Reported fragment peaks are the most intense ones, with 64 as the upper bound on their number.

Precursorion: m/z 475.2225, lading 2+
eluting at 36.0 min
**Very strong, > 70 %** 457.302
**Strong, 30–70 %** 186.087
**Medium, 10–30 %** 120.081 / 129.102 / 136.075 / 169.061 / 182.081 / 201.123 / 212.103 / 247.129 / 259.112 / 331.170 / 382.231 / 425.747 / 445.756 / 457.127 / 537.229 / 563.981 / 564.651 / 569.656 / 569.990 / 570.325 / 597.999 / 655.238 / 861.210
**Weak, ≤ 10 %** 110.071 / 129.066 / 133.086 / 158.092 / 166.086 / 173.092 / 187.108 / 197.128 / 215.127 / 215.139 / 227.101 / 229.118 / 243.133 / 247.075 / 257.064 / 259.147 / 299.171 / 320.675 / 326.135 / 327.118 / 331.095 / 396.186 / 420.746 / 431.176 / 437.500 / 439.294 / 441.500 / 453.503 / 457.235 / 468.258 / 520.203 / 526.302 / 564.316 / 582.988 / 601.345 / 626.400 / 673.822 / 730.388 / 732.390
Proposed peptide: GQINPNSGY
Estimated probability: 99%
Monoisotopic mass: 948.4301 Da
Explained intensity: 19%
Bond coverage: 5 of 8
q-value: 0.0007
Taxon: Homo sapiens
Identified fragments:
immonium Y: 136.08
a(2): 158.09
b(2)-17: 169.06
y(1): 182.08
b(2): 186.09
b(3): 299.17
y(3): 326.14
b(4)-17: 396.19
y(5)-17: 520.20
y(5): 537.23

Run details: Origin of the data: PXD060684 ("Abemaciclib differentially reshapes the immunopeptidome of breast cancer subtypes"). Species: Homo sapiens. Sample details: strain: CAMA-1; material: cell line; health: breast adenocarcinoma (HR+); treatment: abemaciclib. The peptides were analyzed without enzymatic digestion. The instrument was LTQ FT.